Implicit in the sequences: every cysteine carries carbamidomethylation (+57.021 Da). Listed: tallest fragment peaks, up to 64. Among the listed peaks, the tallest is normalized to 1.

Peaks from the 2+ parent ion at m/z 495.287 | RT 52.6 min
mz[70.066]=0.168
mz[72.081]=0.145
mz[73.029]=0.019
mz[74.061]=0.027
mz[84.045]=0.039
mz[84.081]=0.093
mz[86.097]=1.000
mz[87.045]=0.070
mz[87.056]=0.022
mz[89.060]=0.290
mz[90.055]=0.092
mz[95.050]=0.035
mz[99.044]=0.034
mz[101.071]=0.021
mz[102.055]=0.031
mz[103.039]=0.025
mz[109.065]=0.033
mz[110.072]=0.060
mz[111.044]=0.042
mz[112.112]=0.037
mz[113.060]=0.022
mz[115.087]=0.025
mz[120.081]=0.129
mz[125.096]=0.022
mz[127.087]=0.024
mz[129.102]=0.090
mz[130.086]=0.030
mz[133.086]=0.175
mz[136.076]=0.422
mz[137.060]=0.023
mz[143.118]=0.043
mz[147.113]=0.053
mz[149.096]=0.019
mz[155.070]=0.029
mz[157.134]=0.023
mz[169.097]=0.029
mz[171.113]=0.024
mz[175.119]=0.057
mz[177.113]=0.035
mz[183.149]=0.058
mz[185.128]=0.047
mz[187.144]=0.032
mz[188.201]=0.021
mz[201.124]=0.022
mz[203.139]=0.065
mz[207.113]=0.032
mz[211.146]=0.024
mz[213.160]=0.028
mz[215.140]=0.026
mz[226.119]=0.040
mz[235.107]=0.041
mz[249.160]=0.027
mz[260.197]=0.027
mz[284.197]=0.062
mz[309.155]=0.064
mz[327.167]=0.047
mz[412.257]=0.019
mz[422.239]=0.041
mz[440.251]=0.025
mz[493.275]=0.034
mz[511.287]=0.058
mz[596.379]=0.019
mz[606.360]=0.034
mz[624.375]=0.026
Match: LPAGTIAYLA (65%)
Measured neutral mass: 988.559 Da
Fragment assignments: 70.066 -> immonium P; 74.061 -> immonium T; 86.097 -> immonium L/I; 90.055 -> y1; 136.076 -> immonium Y; 169.097 -> int PA; 183.149 -> a2; 185.128 -> y2-H2O; 187.144 -> int TI-CO; 203.139 -> y2; 207.113 -> int AY-CO; 211.146 -> b2; 215.140 -> int TI; 226.119 -> int PAG; 235.107 -> int AY; 327.167 -> int PAGT; 412.257 -> a5; 422.239 -> b5-H2O; 440.251 -> b5; 511.287 -> int PAGTIA; 596.379 -> a7; 606.360 -> b7-H2O; 624.375 -> b7

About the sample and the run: Protein cleavage by trypsin. Fragmentation mode: HCD.